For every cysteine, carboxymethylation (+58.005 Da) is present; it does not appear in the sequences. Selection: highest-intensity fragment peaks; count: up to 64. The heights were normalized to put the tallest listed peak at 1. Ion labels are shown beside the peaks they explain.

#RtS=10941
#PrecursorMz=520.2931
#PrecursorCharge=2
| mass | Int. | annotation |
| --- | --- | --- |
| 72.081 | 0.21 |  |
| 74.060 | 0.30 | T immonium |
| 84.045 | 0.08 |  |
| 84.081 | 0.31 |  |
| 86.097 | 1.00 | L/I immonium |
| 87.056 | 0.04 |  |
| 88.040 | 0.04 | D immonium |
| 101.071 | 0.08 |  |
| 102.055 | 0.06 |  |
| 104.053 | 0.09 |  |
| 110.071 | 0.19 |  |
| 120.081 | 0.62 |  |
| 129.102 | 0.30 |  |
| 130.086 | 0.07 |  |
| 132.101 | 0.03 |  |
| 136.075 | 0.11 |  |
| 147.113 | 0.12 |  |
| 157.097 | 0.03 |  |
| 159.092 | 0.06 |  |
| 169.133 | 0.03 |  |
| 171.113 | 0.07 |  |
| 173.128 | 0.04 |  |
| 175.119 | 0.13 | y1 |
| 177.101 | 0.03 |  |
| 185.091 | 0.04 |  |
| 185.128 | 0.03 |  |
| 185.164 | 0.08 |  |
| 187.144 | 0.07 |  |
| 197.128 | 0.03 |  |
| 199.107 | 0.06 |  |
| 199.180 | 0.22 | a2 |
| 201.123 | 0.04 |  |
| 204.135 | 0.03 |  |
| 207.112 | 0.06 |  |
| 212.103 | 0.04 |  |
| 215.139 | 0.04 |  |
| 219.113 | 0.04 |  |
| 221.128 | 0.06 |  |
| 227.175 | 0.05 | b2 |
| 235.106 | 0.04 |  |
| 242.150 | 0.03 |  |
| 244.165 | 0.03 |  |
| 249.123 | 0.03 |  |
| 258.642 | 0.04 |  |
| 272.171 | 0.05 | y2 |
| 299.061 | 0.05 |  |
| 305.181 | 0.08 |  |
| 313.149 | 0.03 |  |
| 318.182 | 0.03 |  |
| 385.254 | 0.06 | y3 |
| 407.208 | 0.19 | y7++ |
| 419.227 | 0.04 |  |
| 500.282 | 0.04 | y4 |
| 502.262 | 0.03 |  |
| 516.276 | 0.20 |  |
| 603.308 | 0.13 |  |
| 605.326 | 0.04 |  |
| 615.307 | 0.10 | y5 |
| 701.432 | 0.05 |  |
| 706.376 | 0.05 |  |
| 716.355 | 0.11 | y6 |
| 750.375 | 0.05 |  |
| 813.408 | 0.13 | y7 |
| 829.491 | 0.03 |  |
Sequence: LLPTDN(+0.98)LPR [firm, 99%]
Modified residues: deamidation on N6; Chemical formula: C46H78N12O15; Mass error: +0.7 ppm; Intensity explained: 37%; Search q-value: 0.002; Taxon: Callithrix jacchus; Precursor neutral mass: 1038.572 Da; Order not fixed by the main ion series: none

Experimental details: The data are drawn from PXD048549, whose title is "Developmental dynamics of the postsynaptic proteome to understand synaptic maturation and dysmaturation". Species listed for the study: Callithrix jacchus and Mus musculus. Recorded for this sample: health: normal; time: adult; extract: postsynaptic density fraction. The digestion used trypsin. Fragmentation by HCD; spectra measured on Q Exactive HF-X.